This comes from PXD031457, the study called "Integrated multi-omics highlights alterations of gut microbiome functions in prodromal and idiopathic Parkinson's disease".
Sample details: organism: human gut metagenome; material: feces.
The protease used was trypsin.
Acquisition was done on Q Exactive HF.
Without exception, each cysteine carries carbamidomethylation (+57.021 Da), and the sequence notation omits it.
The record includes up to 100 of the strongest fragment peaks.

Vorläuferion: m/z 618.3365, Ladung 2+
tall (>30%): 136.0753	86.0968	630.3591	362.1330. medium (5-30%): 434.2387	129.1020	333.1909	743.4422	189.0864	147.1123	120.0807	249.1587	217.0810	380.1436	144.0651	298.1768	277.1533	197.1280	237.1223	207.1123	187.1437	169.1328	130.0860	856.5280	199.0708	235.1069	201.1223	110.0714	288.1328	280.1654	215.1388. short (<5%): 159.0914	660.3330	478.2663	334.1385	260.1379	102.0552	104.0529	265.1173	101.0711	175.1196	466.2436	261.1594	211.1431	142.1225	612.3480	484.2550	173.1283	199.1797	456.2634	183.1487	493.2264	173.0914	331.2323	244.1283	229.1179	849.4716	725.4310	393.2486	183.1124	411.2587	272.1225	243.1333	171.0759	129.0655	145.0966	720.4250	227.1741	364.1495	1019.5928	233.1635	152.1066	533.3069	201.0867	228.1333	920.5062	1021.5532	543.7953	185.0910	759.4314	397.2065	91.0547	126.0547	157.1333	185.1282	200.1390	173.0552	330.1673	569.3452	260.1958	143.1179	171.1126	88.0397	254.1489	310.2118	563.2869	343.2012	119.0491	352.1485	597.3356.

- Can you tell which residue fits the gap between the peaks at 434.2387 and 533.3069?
  That is a gap of 99.0682, so it matches valine (V) (residue mass 99.0684).

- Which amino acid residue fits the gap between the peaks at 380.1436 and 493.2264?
  Observed difference: 113.0828. Matching residue: leucine or isoleucine (L/I). Residue mass: 113.0841.

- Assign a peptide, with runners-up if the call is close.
  DTYLLPVTWK
Confidence: 99%

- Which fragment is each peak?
  y1+ at 147.1123, y2+ at 333.1909, y3+ at 434.2387, y4+ at 533.3069, y5+ at 630.3591, y6+ at 743.4422, y7+ at 856.5280, y8+ at 1019.5928, b2+ at 217.0810, b3+ at 380.1436, b4+ at 493.2264, y1-H2O+ at 129.1020, y1-NH3+ at 130.0860, y5-H2O+ at 612.3480, y6-H2O+ at 725.4310, b2-H2O+ at 199.0708, b3-H2O+ at 362.1330, a1+ at 88.0397, a2+ at 189.0864, a3+ at 352.1485, int. PV-CO at 169.1328, int. VT-CO at 173.1283, int. VT-H2O at 183.1124, int. LP-CO at 183.1487, int. PV at 197.1280, int. LL-CO at 199.1797, int. VT at 201.1223, int. LP at 211.1431, int. LL at 227.1741, int. TY-CO at 237.1223, int. YL-CO at 249.1587, int. TW-CO at 260.1379, int. TY at 265.1173, int. YL at 277.1533, int. PVT-H2O at 280.1654, int. TW at 288.1328, int. PVT at 298.1768, int. LPV at 310.2118, int. LPVT at 411.2587, int. PVTW at 484.2550, L/I immonium at 86.0968, Y immonium at 136.0753, W immonium at 159.0914

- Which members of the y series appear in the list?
  y1, y2, y3, y4, y5, y6, y7 and y8.

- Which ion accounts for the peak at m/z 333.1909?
  m/z: 333.1909 | Ion: y2+ | Description: the last 2 residues (WK), charge 1+

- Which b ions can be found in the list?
  b2, b3 and b4.